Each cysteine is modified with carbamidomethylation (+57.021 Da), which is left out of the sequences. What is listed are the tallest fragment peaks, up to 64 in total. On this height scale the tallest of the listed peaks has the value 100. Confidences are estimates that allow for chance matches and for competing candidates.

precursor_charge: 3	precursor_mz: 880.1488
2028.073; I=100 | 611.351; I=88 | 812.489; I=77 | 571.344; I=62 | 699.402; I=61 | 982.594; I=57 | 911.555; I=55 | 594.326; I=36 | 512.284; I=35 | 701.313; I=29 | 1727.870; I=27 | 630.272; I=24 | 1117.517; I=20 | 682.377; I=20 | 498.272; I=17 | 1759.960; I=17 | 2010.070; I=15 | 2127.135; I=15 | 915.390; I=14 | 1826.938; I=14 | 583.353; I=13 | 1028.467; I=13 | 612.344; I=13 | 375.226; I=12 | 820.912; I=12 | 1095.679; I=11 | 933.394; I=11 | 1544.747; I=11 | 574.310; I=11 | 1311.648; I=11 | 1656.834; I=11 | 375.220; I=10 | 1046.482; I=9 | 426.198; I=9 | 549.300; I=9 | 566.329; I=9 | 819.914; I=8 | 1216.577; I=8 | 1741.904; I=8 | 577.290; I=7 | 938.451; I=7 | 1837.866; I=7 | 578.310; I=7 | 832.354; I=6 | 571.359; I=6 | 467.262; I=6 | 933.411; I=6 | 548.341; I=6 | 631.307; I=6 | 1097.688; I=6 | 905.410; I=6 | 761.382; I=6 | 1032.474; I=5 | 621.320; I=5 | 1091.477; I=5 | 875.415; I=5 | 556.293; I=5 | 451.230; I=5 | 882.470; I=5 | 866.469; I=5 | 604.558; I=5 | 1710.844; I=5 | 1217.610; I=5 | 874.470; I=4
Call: LNVNAVPASSTGEAMTLAVLQPVLDK
Probability correct: 90%
PTMs: none | Formula: C115H196N30O38S | Calculated mass: 2637.4048 Da | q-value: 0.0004 | Protein: Uncharacterized protein (A0A6M4B9K2)
Peak identities:
375.226  y3
571.344  y5
699.402  y6
812.489  y7
911.555  y8
982.594  y9
1095.679  y10
548.341  y10++
2028.073  y20
2127.135  y21
512.284  b5
611.351  b6
866.469  b9
1311.648  b14
1656.834  b17
1727.870  b18
1826.938  b19
682.377  y6-NH3
2010.070  y20-H2O
594.326  b6-NH3
1710.844  b18-NH3
583.353  a6
874.470  prec-NH3+++

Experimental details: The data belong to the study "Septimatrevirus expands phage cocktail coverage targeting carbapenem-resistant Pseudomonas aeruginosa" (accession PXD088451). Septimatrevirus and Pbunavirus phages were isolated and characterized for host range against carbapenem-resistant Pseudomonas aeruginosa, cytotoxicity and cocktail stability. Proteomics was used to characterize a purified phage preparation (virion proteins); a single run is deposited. Digestion was done with trypsin. Mass spectrometer used: timsTOF HT.